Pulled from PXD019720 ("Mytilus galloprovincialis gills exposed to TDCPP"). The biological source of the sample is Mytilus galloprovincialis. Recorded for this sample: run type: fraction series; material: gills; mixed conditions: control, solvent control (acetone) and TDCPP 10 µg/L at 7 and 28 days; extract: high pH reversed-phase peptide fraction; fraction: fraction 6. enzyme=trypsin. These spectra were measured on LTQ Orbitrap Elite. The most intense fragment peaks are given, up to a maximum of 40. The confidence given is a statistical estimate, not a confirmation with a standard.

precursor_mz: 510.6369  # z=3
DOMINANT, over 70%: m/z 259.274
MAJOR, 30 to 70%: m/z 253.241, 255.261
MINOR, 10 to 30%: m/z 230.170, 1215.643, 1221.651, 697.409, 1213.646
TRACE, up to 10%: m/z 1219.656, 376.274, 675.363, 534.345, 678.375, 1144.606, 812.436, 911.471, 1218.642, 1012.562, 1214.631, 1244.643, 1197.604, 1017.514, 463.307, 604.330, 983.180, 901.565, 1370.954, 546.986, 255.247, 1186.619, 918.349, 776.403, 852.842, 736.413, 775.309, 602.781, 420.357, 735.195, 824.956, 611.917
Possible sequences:
* [TMT6plex]-MK[TMT6plex]DYASK[TMT6plex] (90%)
Mods: a TMT 6/10/11-plex tag on the N-terminus, a TMT 6/10/11-plex tag on K2 and a TMT 6/10/11-plex tag on K7 | Formula: C60[13C]12H119N12[15N]3O18S | Backbone bonds with an ion: 5 of 6 | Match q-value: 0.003 | Protein match: phenylalanine 4-monooxygenase (MGAL_10B034355, A0A8B6G0G5) | Residues: 371-377 | Order taken from the database: M1-K2
What each peak is:
intact tag 230.170
y1 376.274
y2 463.307
y3 534.345
y4 697.409
y5 812.436